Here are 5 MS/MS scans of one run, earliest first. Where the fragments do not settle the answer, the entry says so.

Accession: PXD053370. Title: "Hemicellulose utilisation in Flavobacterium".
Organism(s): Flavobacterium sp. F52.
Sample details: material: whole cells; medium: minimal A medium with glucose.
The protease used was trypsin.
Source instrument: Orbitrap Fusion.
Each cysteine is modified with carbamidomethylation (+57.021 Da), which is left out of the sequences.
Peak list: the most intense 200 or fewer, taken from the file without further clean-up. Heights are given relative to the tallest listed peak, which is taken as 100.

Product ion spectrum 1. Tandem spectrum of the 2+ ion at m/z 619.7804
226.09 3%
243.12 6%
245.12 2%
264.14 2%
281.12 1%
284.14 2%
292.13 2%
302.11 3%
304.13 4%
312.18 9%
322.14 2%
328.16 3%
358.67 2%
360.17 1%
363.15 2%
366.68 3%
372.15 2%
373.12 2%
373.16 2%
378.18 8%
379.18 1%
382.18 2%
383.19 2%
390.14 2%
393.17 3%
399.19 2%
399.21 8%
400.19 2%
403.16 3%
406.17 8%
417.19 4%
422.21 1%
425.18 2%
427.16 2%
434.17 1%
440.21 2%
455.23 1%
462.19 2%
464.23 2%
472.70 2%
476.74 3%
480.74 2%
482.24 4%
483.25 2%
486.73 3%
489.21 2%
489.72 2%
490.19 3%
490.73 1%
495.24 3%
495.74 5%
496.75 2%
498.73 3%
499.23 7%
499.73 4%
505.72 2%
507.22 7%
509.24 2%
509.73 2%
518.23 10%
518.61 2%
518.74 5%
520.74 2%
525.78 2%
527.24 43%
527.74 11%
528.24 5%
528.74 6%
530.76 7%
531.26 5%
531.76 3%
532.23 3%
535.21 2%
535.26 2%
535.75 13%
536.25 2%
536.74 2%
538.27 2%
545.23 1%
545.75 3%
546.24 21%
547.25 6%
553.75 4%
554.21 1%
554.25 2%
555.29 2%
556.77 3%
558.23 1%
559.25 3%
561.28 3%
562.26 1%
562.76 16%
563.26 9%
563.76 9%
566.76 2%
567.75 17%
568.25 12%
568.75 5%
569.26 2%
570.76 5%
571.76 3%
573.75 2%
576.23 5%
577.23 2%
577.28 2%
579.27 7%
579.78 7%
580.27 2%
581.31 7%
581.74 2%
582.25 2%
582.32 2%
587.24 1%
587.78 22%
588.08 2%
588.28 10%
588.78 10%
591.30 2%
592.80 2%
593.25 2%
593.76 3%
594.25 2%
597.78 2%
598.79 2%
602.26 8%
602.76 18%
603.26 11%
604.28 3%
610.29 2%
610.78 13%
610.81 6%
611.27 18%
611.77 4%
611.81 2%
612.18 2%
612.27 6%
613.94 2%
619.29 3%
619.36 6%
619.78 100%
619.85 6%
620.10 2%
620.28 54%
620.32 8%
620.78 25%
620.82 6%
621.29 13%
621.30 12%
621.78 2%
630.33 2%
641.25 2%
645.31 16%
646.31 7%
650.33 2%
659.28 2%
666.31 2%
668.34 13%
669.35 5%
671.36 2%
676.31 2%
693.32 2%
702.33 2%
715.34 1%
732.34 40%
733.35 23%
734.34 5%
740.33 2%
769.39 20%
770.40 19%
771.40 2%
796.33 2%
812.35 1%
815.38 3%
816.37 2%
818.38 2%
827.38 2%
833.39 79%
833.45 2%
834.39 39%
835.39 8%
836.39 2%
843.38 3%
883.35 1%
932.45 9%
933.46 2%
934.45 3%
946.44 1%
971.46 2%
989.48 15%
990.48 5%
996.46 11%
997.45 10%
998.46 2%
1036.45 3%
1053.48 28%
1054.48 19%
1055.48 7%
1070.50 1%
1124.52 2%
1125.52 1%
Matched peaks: 312.18 is y2 +HR | 399.21 is y3 +S | 546.24 is y4 +M(+15.99) | 645.31 is y5 +V | 732.34 is y6 +S | 366.68 is y6++ | 833.39 is y7 +T | 417.19 is y7++ | 996.46 is y8 +Y | 498.73 is y8++ | 1053.48 is y9 +G | 527.24 is y9++ | 1124.52 is y10 +A | 562.76 is y10++ | 406.17 is b4 | 507.22 is b5 +T | 693.32 is b7 +SV | 382.18 is y3-NH3 | 482.24 is y4-CH4SO | 581.31 is y5-CH4SO | 668.34 is y6-CH4SO | 769.39 is y7-CH4SO | 815.38 is y7-H2O | 816.37 is y7-NH3 | 932.45 is y8-CH4SO | 489.72 is y8-H2O++ | 989.48 is y9-CH4SO | 1036.45 is y9-NH3 | 495.24 is y9-CH4SO++ | 518.23 is y9-H2O++ | 530.76 is y10-CH4SO++ | 553.75 is y10-H2O++ | 489.21 is b5-H2O | 490.19 is b5-NH3 | 576.23 is b6-H2O | 577.23 is b6-NH3 | 587.78 is precursor-CH4SO++ | 610.78 is precursor-H2O++ | 611.27 is precursor-NH3++ | 619.78 is precursor++ | 292.13 is int(AGY) | 322.14 is int(GYT) | 393.17 is int(AGYT) | 518.74 is y9-H2O++ M+1 | 527.74 is y9++ M+1 | 528.24 is y9++ M+2 | 528.74 is y9++ M+3 | 547.25 is y4 M+1 | 554.25 is y10-H2O++ M+1 | 563.26 is y10++ M+1 | 563.76 is y10++ M+2 | 588.28 is precursor-CH4SO++ M+1 | 588.78 is precursor-CH4SO++ M+2 | 611.77 is precursor-NH3++ M+1 | 620.28 is precursor++ M+1 | 620.78 is precursor++ M+2 | 621.29 is precursor++ M+3 | 646.31 is y5 M+1 | 669.35 is y6-CH4SO M+1 | 733.35 is y6 M+1 | 734.34 is y6 M+2 | 770.40 is y7-CH4SO M+1 | 834.39 is y7 M+1 | 835.39 is y7 M+2 | 933.46 is y8-CH4SO M+1 | 990.48 is y9-CH4SO M+1 | 997.45 is y8 M+1 | 998.46 is y8 M+2 | 1054.48 is y9 M+1 | 1055.48 is y9 M+2 | 1125.52 is y10 M+1
Candidates:
1. NAGYTSVM(+15.99)SHR [99%]
Modifications: oxidation on M8

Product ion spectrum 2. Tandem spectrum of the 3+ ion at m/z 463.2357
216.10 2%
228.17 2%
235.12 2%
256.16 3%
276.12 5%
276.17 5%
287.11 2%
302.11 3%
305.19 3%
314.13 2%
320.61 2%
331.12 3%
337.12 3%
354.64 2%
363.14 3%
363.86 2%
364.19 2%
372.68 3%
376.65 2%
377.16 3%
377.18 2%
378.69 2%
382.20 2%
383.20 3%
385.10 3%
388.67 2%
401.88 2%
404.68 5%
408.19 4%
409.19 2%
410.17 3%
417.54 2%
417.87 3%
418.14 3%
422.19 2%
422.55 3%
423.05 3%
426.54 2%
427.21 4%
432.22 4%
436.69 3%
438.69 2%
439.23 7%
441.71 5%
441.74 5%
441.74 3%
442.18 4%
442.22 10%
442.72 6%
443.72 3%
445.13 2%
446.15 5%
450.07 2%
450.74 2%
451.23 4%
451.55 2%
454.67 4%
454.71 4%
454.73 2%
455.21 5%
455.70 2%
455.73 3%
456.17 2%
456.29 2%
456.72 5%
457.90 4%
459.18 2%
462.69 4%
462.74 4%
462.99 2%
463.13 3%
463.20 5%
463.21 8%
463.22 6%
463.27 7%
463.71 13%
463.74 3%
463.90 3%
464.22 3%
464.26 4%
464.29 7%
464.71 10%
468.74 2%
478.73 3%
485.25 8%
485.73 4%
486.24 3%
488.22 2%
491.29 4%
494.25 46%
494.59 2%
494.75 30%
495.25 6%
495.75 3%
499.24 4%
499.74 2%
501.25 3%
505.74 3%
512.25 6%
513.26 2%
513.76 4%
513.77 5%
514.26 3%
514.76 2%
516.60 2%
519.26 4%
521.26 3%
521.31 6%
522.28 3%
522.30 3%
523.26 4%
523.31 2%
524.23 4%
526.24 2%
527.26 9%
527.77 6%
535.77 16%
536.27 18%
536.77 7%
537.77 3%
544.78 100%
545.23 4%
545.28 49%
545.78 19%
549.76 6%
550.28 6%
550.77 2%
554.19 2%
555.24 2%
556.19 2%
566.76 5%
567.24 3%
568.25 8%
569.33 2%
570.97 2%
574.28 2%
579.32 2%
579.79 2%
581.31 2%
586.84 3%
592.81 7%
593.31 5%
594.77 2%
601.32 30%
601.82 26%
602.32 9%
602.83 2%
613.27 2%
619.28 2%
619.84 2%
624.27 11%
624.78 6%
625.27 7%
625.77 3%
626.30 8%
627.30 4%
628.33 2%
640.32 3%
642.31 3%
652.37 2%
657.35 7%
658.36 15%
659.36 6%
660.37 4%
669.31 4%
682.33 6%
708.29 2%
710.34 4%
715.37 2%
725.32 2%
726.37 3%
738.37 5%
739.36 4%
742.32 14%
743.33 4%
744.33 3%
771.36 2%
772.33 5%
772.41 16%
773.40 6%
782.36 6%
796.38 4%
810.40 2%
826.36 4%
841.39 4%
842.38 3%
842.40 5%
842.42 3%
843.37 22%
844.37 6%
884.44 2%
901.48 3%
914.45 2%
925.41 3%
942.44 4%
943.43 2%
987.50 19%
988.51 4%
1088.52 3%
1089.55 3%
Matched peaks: 521.31 is y5 | 658.36 is y6 +H | 772.41 is y7 +N | 450.74 is y8++ +Q | 987.50 is y9 +S | 494.25 is y9++ | 544.78 is y10++ +T | 601.32 is y11++ +I | 442.22 is y8-NH3++ | 485.25 is y9-H2O++ | 485.73 is y9-NH3++ | 535.77 is y10-H2O++ | 536.27 is y10-NH3++ | 592.81 is y11-NH3++ | 442.72 is y8-NH3++ M+1 | 494.75 is y9++ M+1 | 495.25 is y9++ M+2 | 495.75 is y9++ M+3 | 536.77 is y10-NH3++ M+1 | 545.28 is y10++ M+1 | 545.78 is y10++ M+2 | 593.31 is y11-NH3++ M+1 | 601.82 is y11++ M+1 | 659.36 is y6 M+1 | 660.37 is y6 M+2 | 773.40 is y7 M+1 | 988.51 is y9 M+1
Candidates:
1. GEITSQNHGFAVK [99%]
Modifications: none

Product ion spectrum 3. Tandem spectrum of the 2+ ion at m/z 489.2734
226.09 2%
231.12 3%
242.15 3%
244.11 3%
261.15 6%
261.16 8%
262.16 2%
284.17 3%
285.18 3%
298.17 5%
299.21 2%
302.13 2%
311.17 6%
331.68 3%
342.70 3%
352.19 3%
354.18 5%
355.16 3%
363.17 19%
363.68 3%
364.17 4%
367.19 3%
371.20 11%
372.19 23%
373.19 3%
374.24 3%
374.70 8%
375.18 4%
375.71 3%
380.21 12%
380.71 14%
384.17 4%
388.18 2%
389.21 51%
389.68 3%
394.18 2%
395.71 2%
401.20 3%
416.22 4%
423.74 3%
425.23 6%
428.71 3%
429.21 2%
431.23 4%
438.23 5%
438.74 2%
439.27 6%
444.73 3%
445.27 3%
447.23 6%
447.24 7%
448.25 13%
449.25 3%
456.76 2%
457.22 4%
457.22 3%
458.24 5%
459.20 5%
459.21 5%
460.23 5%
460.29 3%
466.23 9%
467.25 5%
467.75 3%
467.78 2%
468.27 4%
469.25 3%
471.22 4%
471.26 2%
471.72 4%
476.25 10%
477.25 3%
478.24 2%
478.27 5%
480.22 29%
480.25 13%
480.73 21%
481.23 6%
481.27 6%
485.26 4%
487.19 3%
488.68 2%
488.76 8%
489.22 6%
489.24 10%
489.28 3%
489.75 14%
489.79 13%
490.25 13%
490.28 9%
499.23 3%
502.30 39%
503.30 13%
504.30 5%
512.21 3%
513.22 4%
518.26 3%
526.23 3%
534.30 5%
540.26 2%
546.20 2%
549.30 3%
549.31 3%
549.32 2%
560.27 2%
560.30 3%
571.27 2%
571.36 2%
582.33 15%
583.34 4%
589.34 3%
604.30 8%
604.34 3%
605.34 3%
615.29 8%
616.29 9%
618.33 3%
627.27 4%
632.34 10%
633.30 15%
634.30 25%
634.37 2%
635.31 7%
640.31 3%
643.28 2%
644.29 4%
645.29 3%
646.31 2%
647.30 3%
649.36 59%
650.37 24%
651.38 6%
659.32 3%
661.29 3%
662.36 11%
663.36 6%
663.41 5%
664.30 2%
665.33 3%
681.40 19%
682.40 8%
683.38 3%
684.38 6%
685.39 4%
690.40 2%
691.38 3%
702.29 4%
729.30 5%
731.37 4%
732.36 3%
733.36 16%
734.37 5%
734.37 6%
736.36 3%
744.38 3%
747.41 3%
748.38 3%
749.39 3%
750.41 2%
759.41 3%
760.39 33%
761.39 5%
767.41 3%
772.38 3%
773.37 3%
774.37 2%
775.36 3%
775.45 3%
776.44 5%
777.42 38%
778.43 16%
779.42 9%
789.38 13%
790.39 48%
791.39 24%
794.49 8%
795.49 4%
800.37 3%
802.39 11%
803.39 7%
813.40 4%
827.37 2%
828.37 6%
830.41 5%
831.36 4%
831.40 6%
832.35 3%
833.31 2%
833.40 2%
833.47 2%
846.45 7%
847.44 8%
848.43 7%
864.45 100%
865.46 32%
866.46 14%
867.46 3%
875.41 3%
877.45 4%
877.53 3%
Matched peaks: 261.15 is y2 +NK | 389.21 is y3 +Q | 502.30 is y4 +I | 649.36 is y5 +F | 777.42 is y6 +Q | 864.45 is y7 +S | 476.25 is b4 | 589.34 is b5 +I | 371.20 is y3-H2O | 372.19 is y3-NH3 | 632.34 is y5-NH3 | 760.39 is y6-NH3 | 846.45 is y7-H2O | 847.44 is y7-NH3 | 311.17 is b3-H2O | 458.24 is b4-H2O | 261.16 is int(FI) | 363.17 is int(SQF) | 262.16 is int(FI) M+1 | 364.17 is int(SQF) M+1 | 373.19 is y3-NH3 M+1 | 477.25 is b4 M+1 | 503.30 is y4 M+1 | 504.30 is y4 M+2 | 650.37 is y5 M+1 | 761.39 is y6-NH3 M+1 | 865.46 is y7 M+1
Candidates:
1. ISQFIQNK [99%]
Modifications: none
Likely also present: WGVGEYHK [z=2] - 244.11 is b2 | 284.17 is y2 | 447.23 is y3 | 633.30 is y5 | 732.36 is y6 | 789.38 is y7

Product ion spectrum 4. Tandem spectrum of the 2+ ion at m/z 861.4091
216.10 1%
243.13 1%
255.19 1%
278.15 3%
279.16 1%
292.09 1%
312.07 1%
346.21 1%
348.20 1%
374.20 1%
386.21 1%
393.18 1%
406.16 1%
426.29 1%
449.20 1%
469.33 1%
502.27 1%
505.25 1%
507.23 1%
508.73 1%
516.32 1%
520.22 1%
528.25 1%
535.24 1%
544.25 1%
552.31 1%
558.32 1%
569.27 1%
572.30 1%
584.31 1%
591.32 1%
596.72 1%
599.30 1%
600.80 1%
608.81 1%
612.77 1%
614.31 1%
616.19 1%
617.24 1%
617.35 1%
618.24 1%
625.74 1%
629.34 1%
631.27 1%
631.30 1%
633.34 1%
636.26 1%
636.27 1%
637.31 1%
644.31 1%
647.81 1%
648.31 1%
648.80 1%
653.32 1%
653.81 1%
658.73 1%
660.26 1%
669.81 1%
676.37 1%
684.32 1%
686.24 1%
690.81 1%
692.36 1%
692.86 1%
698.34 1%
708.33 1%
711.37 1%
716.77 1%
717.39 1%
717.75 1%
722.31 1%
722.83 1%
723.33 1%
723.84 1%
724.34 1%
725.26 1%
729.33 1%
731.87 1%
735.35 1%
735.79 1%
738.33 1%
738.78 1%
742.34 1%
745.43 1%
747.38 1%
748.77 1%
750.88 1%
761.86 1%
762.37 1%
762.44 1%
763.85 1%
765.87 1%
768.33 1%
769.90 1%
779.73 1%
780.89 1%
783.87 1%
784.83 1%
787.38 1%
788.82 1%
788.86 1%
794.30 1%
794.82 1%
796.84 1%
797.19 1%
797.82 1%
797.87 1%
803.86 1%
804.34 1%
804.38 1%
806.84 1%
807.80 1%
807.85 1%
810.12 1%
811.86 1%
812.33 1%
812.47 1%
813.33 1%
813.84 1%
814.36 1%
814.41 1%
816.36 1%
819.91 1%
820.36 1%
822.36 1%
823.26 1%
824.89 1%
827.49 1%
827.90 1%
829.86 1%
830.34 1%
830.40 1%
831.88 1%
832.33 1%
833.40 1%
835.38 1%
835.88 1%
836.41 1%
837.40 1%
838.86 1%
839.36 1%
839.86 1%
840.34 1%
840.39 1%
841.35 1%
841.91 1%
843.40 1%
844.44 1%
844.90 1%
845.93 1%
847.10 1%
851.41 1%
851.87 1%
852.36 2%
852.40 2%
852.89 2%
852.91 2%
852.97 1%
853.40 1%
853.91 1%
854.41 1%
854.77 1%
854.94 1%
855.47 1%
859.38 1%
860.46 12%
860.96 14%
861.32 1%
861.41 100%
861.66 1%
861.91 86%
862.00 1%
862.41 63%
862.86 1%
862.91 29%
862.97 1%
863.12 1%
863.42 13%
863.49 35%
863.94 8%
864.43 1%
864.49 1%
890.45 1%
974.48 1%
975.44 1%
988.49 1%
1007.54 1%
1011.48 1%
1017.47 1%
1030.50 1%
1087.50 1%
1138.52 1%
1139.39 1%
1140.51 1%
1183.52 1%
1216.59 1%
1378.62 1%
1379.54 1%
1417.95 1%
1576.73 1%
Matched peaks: 278.15 is y2 +MK | 393.18 is y3 +D | 507.23 is y4 +N | 636.27 is y5 +E | 975.44 is y8 +PEL | 1138.52 is y9 +Y | 647.81 is y10++ +R | 761.86 is y12++ +LD | 584.31 is b5 | 747.38 is b6 +Y | 844.44 is b7 +P | 722.83 is b12++ | 599.30 is b10-H2O++ | 852.40 is precursor-H2O++ | 852.89 is precursor-NH3++ | 861.41 is precursor++ | 762.37 is y12++ M+1 | 852.91 is precursor-H2O++ M+1 | 853.40 is precursor-NH3++ M+1 | 861.91 is precursor++ M+1 | 862.41 is precursor++ M+2 | 862.91 is precursor++ M+3
Candidates:
1. AQLDRYPELENDMK [90%]
Modifications: none

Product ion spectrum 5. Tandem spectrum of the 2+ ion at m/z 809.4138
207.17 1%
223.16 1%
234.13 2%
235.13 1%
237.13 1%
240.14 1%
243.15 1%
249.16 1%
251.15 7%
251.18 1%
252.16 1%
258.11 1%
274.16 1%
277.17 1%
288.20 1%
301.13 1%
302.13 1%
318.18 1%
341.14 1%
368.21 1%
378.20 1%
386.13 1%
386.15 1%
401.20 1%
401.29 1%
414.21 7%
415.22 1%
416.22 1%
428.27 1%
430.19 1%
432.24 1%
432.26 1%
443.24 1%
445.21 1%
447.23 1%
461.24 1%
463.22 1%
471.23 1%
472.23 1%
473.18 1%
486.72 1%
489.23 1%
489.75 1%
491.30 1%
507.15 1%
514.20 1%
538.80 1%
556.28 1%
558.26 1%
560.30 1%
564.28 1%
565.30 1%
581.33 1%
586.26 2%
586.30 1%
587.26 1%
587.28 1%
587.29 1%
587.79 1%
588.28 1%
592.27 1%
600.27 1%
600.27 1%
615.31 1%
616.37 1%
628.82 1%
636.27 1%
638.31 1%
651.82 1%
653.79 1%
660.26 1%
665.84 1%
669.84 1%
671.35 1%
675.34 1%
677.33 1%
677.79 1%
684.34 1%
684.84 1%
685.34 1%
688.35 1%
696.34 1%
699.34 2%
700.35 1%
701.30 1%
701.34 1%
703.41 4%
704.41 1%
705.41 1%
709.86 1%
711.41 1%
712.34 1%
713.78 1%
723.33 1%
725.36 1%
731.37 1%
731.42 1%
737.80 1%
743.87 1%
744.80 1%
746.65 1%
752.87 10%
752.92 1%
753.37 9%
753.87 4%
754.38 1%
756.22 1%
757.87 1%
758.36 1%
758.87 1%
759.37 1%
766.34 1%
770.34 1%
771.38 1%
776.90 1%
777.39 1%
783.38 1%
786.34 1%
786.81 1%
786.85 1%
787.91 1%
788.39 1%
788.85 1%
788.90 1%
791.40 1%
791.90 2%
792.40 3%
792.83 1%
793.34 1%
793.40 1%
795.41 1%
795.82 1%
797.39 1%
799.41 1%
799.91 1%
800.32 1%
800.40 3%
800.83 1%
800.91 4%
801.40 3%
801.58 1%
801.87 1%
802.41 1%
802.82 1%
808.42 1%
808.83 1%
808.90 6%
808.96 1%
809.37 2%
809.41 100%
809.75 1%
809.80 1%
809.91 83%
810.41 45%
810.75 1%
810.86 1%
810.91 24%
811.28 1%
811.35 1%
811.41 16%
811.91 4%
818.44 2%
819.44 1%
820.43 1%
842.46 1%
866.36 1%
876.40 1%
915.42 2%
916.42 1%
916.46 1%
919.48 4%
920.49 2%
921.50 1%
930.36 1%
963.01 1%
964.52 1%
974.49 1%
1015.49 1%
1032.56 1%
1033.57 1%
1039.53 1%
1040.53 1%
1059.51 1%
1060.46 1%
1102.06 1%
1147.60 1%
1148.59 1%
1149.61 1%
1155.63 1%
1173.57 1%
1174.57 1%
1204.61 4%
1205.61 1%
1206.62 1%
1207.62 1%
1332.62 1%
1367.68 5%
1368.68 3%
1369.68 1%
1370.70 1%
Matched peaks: 616.37 is y6 | 703.41 is y7 +S | 818.44 is y8 +D | 688.35 is y12++ | 800.40 is b6 | 915.42 is b7 +D | 783.38 is b6-NH3 | 800.91 is precursor-NH3++ | 704.41 is y7 M+1 | 705.41 is y7 M+2 | 801.40 is precursor-NH3++ M+1 | 819.44 is y8 M+1
Candidates:
1. ELKDWQDSLLGGKE [60%]
2. something unlisted [40%]